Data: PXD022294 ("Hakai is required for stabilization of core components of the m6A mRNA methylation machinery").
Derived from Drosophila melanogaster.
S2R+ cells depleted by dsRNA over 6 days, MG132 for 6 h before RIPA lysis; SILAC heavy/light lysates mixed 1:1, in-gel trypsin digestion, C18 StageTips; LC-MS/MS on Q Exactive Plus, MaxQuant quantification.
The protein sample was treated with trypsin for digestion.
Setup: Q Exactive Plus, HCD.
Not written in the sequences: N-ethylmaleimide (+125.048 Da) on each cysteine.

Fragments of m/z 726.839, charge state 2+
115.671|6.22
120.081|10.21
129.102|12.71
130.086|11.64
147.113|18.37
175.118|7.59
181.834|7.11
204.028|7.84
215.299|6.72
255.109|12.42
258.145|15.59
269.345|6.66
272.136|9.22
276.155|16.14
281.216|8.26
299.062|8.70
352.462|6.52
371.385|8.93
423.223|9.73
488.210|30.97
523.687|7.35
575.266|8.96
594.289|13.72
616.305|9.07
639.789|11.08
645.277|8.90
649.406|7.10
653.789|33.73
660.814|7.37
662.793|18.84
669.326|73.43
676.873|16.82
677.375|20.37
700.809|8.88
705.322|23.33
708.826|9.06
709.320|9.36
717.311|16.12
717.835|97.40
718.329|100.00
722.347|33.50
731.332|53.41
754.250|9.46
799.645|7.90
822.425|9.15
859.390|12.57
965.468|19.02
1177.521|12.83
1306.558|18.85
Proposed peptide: DRTDKDQGNFEK (confidence 99%)
Elemental formula: C59H93N19O24 | Monoisotopic mass: 1451.6641 Da | Bonds covered: 9 of 11 | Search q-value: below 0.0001 | Protein: FACT complex subunit spt16 (dre4, Q8IRG6) | Residues: 110-121 | Organism: Drosophila melanogaster | Order not shown by the fragments: T3-D4, G8-N9
Fragment ions: 147.113 = y1 +K, 276.155 = y2 +E, 423.223 = y3 +F, 594.289 = y5 +GN, 722.347 = y6 +Q, 965.468 = y8 +KD, 669.326 = y11++ +RTD, 272.136 = b2 +DR, 488.210 = b4 +TD, 616.305 = b5 +K, 731.332 = b6 +D, 859.390 = b7 +Q, 1177.521 = b10 +GNF, 1306.558 = b11 +E, 653.789 = b11++, 129.102 = y1-H2O, 130.086 = y1-NH3, 258.145 = y2-H2O, 705.322 = y6-NH3, 660.814 = y11-NH3++, 255.109 = b2-NH3, 645.277 = b11-NH3++, 717.835 = prec-H2O++, 718.329 = prec-NH3++, 120.081 = imm(F)